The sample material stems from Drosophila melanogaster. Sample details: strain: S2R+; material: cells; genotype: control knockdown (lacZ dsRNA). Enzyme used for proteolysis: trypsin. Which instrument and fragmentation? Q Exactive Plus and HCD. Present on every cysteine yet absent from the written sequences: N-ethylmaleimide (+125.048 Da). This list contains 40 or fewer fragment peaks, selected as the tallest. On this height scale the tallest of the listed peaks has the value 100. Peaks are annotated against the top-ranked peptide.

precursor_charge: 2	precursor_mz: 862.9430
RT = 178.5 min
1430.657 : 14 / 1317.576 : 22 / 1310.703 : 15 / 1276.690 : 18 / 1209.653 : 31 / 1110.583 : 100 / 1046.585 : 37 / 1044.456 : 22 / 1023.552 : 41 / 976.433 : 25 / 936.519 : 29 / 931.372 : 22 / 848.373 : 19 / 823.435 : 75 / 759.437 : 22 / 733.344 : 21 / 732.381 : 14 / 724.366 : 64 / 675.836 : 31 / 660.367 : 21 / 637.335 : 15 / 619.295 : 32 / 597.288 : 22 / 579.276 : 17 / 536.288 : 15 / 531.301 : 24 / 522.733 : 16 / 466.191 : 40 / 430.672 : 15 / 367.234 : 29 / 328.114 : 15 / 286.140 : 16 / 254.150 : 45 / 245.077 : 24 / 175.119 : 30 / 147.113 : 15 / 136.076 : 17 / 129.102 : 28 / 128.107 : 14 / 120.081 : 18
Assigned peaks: 175.119: y1, 245.077: internal-DE, 286.140: b3, 536.288: y4, 597.288: b6-H2O, 637.335: y5, 660.367: y6-CH4SO, 724.366: y6, 759.437: y7-CH4SO, 823.435: y7, 936.519: y8, 1023.552: y9, 1046.585: y10-CH4SO, 1110.583: y10, 1209.653: y11, 1310.703: y12
Leading candidate: GIDETVSSIVSTTM[Oxidation]IR, probability 0.99
PTMs: oxidation on M14
Elemental formula: C71H125N19O28S
Calculated mass: 1723.8662 Da
Error: +3.0 ppm
Cleavages seen: 11 of 15
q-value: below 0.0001
Order not fixed by the main ion series: G1-D3, T13-I15